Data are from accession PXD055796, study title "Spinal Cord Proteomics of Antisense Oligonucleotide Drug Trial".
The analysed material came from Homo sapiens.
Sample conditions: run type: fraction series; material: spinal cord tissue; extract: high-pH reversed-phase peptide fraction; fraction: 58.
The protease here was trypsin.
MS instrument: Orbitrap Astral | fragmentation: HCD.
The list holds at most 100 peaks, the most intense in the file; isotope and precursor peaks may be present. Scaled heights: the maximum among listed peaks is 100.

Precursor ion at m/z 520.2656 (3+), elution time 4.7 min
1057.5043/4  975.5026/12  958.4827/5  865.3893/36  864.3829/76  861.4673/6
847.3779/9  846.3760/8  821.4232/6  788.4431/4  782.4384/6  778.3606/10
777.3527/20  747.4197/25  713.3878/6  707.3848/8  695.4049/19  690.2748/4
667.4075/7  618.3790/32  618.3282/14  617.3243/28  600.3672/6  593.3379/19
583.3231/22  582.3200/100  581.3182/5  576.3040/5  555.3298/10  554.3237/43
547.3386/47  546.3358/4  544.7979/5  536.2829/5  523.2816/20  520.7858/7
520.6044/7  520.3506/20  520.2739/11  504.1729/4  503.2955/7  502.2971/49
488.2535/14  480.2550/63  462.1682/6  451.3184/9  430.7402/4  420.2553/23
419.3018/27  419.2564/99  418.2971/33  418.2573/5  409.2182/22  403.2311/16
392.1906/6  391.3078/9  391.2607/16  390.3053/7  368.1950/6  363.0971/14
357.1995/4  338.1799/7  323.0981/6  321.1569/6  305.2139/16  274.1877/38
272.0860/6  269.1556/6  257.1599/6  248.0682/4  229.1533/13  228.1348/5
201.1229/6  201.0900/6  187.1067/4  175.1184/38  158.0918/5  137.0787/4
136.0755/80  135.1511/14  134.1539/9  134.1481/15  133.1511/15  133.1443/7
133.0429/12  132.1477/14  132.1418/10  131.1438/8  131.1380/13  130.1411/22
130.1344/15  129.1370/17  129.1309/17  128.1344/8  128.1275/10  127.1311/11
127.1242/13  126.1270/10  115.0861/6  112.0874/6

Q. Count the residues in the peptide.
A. Residues: 10.

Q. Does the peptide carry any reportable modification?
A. Yes, list a TMTpro tag on the N-terminus and carbamidomethylation on C5.

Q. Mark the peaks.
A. y1+ 175.1184, y2+ 274.1877, y3+ 403.2311, y4+ 502.2971, y5+ 617.3243, y6+ 777.3527, y7+ 864.3829, b1+ 419.2564, b2+ 582.3200, b3+ 695.4049, b4+ 782.4384, b6+ 1057.5043, y1-NH3+ 158.0918, y2-NH3+ 257.1599, y7-H2O+ 846.3760, a1+ 391.2607, a2+ 554.3237, a3+ 667.4075, internal LS 201.1229, internal SC[+57.0215] 248.0682, internal SC[+57.0215]D 363.0971, internal SC[+57.0215]DV 462.1682, internal C[+57.0215]DVE 504.1729, imm. R-NH3 112.0874, imm. C(cam) 133.0429, imm. Y 136.0755, whole tag 305.2139, tag reporter 126.1270, tag reporter 127.1242, tag reporter 127.1311, tag reporter 128.1275, tag reporter 128.1344, tag reporter 129.1309, tag reporter 129.1370, tag reporter 130.1344, tag reporter 130.1411, tag reporter 131.1380, tag reporter 131.1438, tag reporter 132.1418, tag reporter 132.1477, tag reporter 133.1443, tag reporter 133.1511, tag reporter 134.1481, tag reporter 134.1539, tag reporter 135.1511, imm. Y isotope 137.0787, y4+ isotope 503.2955, a2+ isotope 555.3298, b2+ isotope 583.3231, y5+ isotope 618.3282, y6+ isotope 778.3606, y7+ isotope 865.3893

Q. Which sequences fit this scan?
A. [+304.2071]-NYLSC[+57.0215]DVEVR (confident)

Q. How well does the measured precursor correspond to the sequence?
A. Calculation gives m/z 520.2667, hence an error of -2.1 ppm.

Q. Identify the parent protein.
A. Glycerol-3-phosphate dehydrogenase, mitochondrial (GPD2, P43304), residues 381 to 390.

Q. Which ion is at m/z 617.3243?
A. m/z 617.3243: y5+, the last 5 residues (DVEVR), charge 1+.